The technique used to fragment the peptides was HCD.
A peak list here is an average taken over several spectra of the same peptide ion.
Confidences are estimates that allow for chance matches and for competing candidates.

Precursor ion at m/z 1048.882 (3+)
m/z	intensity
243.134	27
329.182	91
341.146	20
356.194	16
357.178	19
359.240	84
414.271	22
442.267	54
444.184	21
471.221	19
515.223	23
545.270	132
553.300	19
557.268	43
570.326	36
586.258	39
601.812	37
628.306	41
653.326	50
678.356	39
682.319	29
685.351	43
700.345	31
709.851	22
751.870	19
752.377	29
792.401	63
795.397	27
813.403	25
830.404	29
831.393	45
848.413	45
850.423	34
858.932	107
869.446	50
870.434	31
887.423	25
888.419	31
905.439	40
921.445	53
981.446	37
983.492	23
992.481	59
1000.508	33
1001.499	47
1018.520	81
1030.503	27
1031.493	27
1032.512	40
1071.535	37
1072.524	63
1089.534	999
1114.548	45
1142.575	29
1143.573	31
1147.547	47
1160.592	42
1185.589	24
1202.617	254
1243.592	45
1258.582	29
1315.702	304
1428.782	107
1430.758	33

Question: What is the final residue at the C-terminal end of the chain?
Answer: Arginine, i.e. R.

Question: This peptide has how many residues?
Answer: The peptide is 30 residues long.

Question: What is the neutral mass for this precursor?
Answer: Neutral mass: 3143.624 Da; formula: (m/z − 1.00728) × 3.

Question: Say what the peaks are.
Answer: [(359.240, "y(3) +ALR"), (678.356, "y(6) +GFD"), (792.401, "y(7) +N"), (921.445, "y(8) +E"), (992.481, "y(9) +A"), (545.270, "y(10)^2+ +P"), (1202.617, "y(11) +L"), (601.812, "y(11)^2+"), (1315.702, "y(12) +I"), (1428.782, "y(13) +I"), (329.182, "b(3) +TLN"), (442.267, "b(4) +L"), (570.326, "b(5) +Q"), (685.351, "b(6) +D"), (848.413, "b(7) +Y"), (905.439, "b(8) +G"), (1018.520, "b(9) +I"), (1160.592, "b(11) +AA"), (1185.589, "y(11)-17"), (553.300, "b(5)-17"), (830.404, "b(7)-18"), (831.393, "b(7)-17"), (887.423, "b(8)-18"), (888.419, "b(8)-17"), (1000.508, "b(9)-18"), (1001.499, "b(9)-17"), (1072.524, "b(10)-17"), (1142.575, "b(11)-18"), (1143.573, "b(11)-17"), (414.271, "a(4)"), (356.194, "int(NLQ)"), (357.178, "int(LQD)"), (471.221, "int(NLQD)")]

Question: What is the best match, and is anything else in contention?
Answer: TLNLQDYGIAAGNSANLIILPAENGFDALR
Confidence: 99%

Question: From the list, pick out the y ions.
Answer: y3, y6, y7, y8, y9, y10, y11, y12 and y13.

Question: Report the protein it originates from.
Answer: Cytosine deaminase (codA, P25524), residues 361 to 390.